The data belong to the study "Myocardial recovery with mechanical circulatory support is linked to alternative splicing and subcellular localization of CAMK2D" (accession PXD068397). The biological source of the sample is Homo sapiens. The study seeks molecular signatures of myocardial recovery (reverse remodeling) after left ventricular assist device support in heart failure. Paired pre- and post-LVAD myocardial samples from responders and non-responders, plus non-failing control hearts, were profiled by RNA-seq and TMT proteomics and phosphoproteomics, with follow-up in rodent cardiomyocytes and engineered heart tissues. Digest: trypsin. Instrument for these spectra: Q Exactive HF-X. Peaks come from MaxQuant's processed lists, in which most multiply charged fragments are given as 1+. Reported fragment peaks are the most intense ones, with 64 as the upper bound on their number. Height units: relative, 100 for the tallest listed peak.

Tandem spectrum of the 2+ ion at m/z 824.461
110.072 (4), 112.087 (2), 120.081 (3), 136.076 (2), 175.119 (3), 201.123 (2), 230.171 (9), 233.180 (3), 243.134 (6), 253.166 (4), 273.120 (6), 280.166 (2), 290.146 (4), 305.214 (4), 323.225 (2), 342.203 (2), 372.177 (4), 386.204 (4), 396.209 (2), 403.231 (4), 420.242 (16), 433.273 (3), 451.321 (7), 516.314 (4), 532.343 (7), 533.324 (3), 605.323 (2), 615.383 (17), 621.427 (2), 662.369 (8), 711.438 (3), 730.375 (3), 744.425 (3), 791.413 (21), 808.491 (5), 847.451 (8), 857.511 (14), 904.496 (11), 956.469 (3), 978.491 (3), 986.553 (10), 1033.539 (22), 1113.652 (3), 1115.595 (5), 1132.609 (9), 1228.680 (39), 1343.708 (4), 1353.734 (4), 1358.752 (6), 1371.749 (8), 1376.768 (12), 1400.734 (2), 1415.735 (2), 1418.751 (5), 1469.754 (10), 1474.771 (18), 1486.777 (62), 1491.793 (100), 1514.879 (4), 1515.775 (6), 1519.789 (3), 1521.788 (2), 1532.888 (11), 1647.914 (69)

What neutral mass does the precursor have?
The expression (m/z − 1.00728) × 2 evaluates to 1646.907 Da.

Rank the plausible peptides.
(tmtpro)-DLEELEVILRD
ID confidence: confident
Other possibilities: none

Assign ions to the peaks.
112.087 Imm-R-NH3; 273.120 y2-NH3; 290.146 y2; 305.214 whole tag; 342.203 internal-LEV; 372.177 internal-LEE; 386.204 y3-NH3; 403.231 y3; 420.242 b1; 516.314 y4; 533.324 b2; 615.383 y5; 662.369 b3; 744.425 y6; 791.413 b4; 857.511 y7; 904.496 b5; 986.553 y8; 1033.539 b6; 1115.595 y9; 1132.609 b7; 1228.680 y10; 1514.879 b10; 1647.914 prec

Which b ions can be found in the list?
b1, b2, b3, b4, b5, b6, b7 and b10.